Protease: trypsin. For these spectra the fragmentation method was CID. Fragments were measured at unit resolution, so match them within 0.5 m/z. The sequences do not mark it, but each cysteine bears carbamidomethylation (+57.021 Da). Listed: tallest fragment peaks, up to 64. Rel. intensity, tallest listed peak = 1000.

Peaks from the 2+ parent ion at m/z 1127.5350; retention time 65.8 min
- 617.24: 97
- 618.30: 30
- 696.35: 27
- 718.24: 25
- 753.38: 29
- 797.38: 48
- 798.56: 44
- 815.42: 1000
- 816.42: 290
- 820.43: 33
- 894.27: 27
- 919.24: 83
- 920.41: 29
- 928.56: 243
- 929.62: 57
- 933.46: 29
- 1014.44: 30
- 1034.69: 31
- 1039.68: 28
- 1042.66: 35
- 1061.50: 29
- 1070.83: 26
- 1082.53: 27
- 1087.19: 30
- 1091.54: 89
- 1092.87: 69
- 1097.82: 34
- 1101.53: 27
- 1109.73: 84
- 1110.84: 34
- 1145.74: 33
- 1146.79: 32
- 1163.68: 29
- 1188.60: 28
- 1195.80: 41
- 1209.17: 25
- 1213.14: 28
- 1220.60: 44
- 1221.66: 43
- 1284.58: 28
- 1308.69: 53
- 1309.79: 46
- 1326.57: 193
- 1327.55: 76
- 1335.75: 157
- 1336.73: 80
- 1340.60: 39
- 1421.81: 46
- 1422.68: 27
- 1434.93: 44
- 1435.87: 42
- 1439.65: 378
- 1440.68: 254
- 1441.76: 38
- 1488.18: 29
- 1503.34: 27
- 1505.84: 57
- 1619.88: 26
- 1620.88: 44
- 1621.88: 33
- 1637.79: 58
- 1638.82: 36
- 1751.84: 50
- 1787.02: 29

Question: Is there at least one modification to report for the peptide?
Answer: None.

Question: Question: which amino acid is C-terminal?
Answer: T, threonine.

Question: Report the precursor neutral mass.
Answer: Mass (neutral) 2253.055 Da, computed as (m/z − 1.00728) × 2.

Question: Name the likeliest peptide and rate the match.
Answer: IFELMDAVDEYIPTPERDT
Confidence: confident, 99%

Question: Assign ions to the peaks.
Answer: y7 at 815.42 | b12 at 1439.65 | y7 iso1 at 816.42 | b12 iso1 at 1440.68 | y8 at 928.56 | b11 at 1326.57 | y11 at 1335.75 | y5 at 617.24 | y9 at 1091.54 | b8 at 919.24 | y11 iso1 at 1336.73 | b11 iso1 at 1327.55 | b14 at 1637.79 | y8 iso1 at 929.62 | y13 at 1505.84 | b11-H2O at 1308.69 | y15 at 1751.84 | y7-H2O at 797.38 | b11-H2O iso1 at 1309.79 | b12-H2O at 1421.81 | y10 at 1220.60 | b14 iso1 at 1638.82 | b7 at 820.43 | b9 at 1034.69 | y5 iso1 at 618.30 | y13(2+) at 753.38 | b8 iso1 at 920.41 | b10 at 1163.68 | b12-H2O iso1 at 1422.68 | b14-H2O at 1619.88

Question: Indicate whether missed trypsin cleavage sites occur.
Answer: The chain stayed uncut after R17, which makes 1.

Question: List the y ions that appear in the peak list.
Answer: y5, y7, y8, y9, y10, y11, y13 and y15.

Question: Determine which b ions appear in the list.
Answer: b7, b8, b9, b10, b11, b12 and b14.

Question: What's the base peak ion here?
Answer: m/z 815.42 is labelled y7, which refers to the last 7 residues (PTPERDT), charge 1+.